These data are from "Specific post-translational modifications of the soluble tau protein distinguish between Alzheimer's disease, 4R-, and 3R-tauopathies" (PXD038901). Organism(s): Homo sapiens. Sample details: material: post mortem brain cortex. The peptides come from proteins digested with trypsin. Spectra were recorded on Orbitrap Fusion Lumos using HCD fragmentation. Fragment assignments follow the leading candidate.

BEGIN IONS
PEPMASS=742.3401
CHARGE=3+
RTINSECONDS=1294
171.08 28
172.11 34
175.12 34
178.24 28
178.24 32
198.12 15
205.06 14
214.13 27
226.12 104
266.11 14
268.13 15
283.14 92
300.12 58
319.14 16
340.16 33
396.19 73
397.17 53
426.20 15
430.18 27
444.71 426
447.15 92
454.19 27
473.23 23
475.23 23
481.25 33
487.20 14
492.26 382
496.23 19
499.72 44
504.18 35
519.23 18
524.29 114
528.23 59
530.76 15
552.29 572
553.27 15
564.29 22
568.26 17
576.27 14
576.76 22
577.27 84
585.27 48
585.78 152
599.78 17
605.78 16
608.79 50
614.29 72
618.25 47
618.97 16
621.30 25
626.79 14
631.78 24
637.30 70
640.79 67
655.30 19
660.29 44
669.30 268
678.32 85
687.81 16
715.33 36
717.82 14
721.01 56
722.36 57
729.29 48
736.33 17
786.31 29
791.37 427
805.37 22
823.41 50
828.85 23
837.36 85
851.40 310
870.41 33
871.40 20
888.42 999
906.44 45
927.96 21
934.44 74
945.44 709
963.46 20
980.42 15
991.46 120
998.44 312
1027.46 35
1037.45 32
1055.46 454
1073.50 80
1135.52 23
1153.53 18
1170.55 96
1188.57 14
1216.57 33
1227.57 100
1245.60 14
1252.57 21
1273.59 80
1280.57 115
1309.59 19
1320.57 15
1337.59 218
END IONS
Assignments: 175.12 y1 +R; 492.26 y4 +P[+15.9949]GF; 621.30 y5 +E; 678.32 y6 +G; 791.37 y7 +P[+15.9949]; 396.19 y7^2+; 888.42 y8 +P; 444.71 y8^2+; 945.44 y9 +G; 473.23 y9^2+; 1073.50 y10 +Q; 1170.55 y11 +P; 585.78 y11^2+; 1227.57 y12 +G; 614.29 y12^2+; 687.81 y13^2+ +M[+15.9949]; 837.36 y16^2+ +P[+15.9949]GE; 214.13 b2 +RG; 481.25 b5 +PP[+15.9949]G; 552.29 b6 +A; 722.36 b8 +P[+15.9949]G; 851.40 b9 +E; 426.20 b9^2+; 998.44 b10 +M[+15.9949]; 499.72 b10^2+; 1055.46 b11 +G; 528.23 b11^2+; 576.76 b12^2+ +P; 1280.57 b13 +Q; 640.79 b13^2+; 1337.59 b14 +G; 669.30 b14^2+; 717.82 b15^2+ +P; 475.23 y4-NH3; 870.41 y8-H2O; 871.40 y8-NH3; 1153.53 y11-NH3; 577.27 y11-NH3^2+; 605.78 y12-NH3^2+; 805.37 y16-CH4SO^2+; 828.85 y16-NH3^2+; 934.44 b10-CH4SO; 980.42 b10-H2O; 991.46 b11-CH4SO; 1037.45 b11-H2O; 519.23 b11-H2O^2+; 1216.57 b13-CH4SO; 631.78 b13-H2O^2+; 1273.59 b14-CH4SO; 1320.57 b14-NH3; 660.29 b14-H2O^2+; 524.29 a6; 823.41 a9; 1027.46 a11; 1252.57 a13; 1309.59 a14; 721.01 p-CH4SO^3+; 736.33 p-H2O^3+; 171.08 internal P[+15.9949]G; 198.12 internal PQ-CO; 205.06 internal M[+15.9949]G; 226.12 internal PQ; 268.13 internal GPP[+15.9949]; 283.14 internal GPQ; 300.12 internal P[+15.9949]GE; 340.16 internal GPQG; 397.17 internal PP[+15.9949]GE; 430.18 internal M[+15.9949]GPQ; 447.15 internal P[+15.9949]GEM[+15.9949]; 504.18 internal P[+15.9949]GEM[+15.9949]G
Best match: RGPP[+15.9949]GAP[+15.9949]GEM[+15.9949]GPQGPP[+15.9949]GEP[+15.9949]GFR
Match probability: 70%
Precursor neutral mass: 2223.998 Da